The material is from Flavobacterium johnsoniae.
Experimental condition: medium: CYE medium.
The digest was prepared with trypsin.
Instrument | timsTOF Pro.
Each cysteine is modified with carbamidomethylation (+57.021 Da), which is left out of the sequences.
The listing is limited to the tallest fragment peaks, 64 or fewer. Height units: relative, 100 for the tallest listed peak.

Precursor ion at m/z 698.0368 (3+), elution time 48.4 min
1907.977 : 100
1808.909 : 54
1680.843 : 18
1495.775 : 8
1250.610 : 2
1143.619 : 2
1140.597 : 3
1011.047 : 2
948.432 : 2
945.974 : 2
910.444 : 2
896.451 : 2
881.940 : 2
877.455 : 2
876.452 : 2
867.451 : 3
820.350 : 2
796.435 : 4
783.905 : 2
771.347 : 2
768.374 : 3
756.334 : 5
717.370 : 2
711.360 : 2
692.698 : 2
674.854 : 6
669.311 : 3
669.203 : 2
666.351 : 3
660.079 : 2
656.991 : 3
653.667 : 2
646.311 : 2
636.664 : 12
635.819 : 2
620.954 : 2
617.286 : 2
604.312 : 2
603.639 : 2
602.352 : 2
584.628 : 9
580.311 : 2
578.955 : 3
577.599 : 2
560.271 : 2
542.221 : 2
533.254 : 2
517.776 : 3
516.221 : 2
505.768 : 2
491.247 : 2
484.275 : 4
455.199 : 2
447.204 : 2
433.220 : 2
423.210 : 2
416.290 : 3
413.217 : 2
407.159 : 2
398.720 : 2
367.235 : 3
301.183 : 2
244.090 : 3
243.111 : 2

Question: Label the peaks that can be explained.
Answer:
- y4, 416.290
- y7, 796.435
- y7++, 398.720
- y11, 1140.597
- y13++, 674.854
- y14, 1495.775
- y15++, 783.905
- y16, 1680.843
- y17++, 876.452
- y18, 1808.909
- y18+++, 603.639
- y19, 1907.977
- y19+++, 636.664
- y20++, 1011.047
- b15++, 717.370
- y13-NH3++, 666.351
- y17-H2O++, 867.451
- y18-NH3++, 896.451
- y19-NH3++, 945.974
- b7-NH3, 580.311
- GAN internal, 243.111

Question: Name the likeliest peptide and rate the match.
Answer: AIVGANAFAHSSGIHQDGVIK, 99%